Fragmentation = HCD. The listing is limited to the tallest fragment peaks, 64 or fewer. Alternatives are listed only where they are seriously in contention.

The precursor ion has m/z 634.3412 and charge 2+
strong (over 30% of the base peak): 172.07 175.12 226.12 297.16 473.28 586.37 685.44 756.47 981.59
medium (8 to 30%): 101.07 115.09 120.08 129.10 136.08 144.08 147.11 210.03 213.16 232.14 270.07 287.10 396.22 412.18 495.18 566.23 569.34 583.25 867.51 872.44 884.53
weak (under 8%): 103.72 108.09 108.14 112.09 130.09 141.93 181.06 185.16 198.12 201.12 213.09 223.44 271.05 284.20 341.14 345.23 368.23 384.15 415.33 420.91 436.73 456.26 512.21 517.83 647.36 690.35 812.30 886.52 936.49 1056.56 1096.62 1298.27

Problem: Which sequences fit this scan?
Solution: (carb)-QDPQAVLGALGR, 99%

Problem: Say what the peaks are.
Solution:
175.12: y1
232.14: y2
345.23: y3
473.28: y5
586.37: y6
685.44: y7
756.47: y8
884.53: y9
981.59: y10
1096.62: y11
172.07: b1
287.10: b2
384.15: b3
512.21: b4
583.25: b5
456.26: y5-NH3
569.34: y6-NH3
867.51: y9-NH3
270.07: b2-NH3
495.18: b4-NH3
566.23: b5-NH3
144.08: a1
185.16: int VL-CO
198.12: int PQ-CO
213.09: int DP
213.16: int VL
226.12: int PQ
284.20: int AVL
297.16: int PQA
341.14: int DPQ
396.22: int PQAV
412.18: int DPQA
101.07: Q immonium
112.09: R-NH3 immonium

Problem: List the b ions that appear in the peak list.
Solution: b1, b2, b3, b4 and b5.

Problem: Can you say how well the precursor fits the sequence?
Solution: theoretical_mz=634.3413; error=-0.2 ppm.